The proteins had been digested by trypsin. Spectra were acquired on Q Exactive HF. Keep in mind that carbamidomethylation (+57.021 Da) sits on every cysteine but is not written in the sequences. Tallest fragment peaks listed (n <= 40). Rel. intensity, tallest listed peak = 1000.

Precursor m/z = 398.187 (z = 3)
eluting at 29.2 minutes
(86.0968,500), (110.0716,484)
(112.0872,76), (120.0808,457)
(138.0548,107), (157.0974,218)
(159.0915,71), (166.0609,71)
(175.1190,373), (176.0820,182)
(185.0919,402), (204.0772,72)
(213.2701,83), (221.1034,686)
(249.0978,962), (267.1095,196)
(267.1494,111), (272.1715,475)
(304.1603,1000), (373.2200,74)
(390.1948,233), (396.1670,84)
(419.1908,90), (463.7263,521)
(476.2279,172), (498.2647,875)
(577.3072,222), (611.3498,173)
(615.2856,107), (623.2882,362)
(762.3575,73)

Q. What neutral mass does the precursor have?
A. Neutral mass: 1191.539 Da; formula: (m/z − 1.00728) × 3.

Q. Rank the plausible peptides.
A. EHFFGRDER
Certainty: 0.99

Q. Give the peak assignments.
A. 175.1190: y1 +R | 304.1603: y2 +E | 419.1908: y3 +D | 390.1948: y6++ +FGR | 463.7263: y7++ +F | 267.1095: b2 +EH | 615.2856: y5-NH3 | 762.3575: y6-NH3 | 249.0978: b2-H2O | 396.1670: b3-H2O | 476.2279: internal FGRD | 110.0716: imm. H | 112.0872: imm. R-NH3 | 120.0808: imm. F

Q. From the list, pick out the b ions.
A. b2.

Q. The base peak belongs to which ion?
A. The signal at m/z 304.1603 corresponds to y2, namely the last 2 residues (ER), charge 1+.

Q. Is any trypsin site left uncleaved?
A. 1 missed: after R6.

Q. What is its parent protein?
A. Pyruvate dehydrogenase (Acetyl-transferring), homodimeric type (aceE, A0ACD4BAR4, Microbacterium maritypicum), residues 344 to 352; number of other genes with the same peptide: 1.